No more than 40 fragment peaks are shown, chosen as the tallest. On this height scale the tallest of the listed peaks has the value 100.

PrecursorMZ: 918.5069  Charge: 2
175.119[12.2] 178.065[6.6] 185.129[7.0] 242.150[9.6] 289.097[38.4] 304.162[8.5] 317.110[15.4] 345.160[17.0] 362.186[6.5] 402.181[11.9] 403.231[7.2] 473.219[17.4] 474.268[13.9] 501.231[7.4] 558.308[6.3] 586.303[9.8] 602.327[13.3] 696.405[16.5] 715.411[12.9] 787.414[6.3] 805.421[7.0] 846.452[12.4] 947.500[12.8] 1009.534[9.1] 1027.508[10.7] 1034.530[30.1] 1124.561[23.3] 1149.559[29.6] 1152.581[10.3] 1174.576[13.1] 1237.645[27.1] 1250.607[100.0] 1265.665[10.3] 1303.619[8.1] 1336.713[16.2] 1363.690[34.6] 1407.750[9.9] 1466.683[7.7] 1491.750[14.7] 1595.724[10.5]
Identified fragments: y_10 1152.581; y_11 +L 1265.665; y_14^2 +SEK 805.421
Top hit: LLSEKLDAIEFTDTIK
Confidence: 60%
Observed mass: 1834.999 Da
Another precursor seems to contribute: ALC(cam)QITDSTMLQAVER, charge 2, m/z 918.46; its peaks: y_1 175.119; b_2 185.129; y_2 304.162; b_3 345.160; y_3 403.231; b_4 473.219; y_4 474.268; b_5 586.303; y_5 602.327; y_6 715.411; y_7 846.452; y_8 947.500; y_9 1034.530; y_10 1149.559; y_11 1250.607; y_12 1363.690; y_13 1491.750

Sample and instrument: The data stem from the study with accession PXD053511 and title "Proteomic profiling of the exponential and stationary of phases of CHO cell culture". Derived from Cricetulus griseus. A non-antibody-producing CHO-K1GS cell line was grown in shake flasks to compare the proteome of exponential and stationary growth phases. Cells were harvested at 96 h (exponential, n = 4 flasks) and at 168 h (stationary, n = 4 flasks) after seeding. Sample conditions: strain: CHO-K1GS (non-antibody producing); material: cell pellet; medium: CD FortiCHO with 4 mM L-glutamine; treatment: cycloheximide before harvest; dose: 100 µg/ml for 5 min; time: 96 h (exponential phase). Proteins were proteolysed with trypsin. MS/MS on Orbitrap Eclipse, fragmentation by HCD.